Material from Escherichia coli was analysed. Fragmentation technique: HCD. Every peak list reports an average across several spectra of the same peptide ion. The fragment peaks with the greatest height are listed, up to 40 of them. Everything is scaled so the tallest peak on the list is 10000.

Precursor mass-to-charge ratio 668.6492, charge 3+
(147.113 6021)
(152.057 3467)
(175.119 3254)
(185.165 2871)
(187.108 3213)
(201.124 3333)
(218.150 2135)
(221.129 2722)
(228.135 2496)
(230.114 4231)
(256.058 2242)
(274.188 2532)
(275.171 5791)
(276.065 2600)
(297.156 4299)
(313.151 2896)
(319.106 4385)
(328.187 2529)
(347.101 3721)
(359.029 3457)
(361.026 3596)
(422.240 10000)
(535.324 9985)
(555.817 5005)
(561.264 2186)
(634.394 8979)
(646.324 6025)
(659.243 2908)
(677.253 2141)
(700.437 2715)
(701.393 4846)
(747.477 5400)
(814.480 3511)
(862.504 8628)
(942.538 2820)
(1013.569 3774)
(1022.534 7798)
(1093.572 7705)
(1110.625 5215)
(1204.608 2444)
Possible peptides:
1. MAVT[+79.9663]QTAQAC[+57.0215]DLVIFGAK (70%)
2. MAVTQT[+79.9663]AQAC[+57.0215]DLVIFGAK (25%)
The site of the modification is ambiguous.
Protein: Glucose-6-phosphate 1-dehydrogenase (zwf, P0AC53) | Location: 1-18 | Organism: Escherichia coli
Marked peaks for the leading candidate:
147.113: y1
201.124: y2-NH3
218.150: y2
230.114: internal QT
275.171: y3
276.065: internal C[+57.0215]D
328.187: internal DLV
347.101: internal AC[+57.0215]D
422.240: y4
535.324: y5
634.394: y6
747.477: y7
862.504: y8
1022.534: y9
1093.572: y10
1204.608: y11-NH3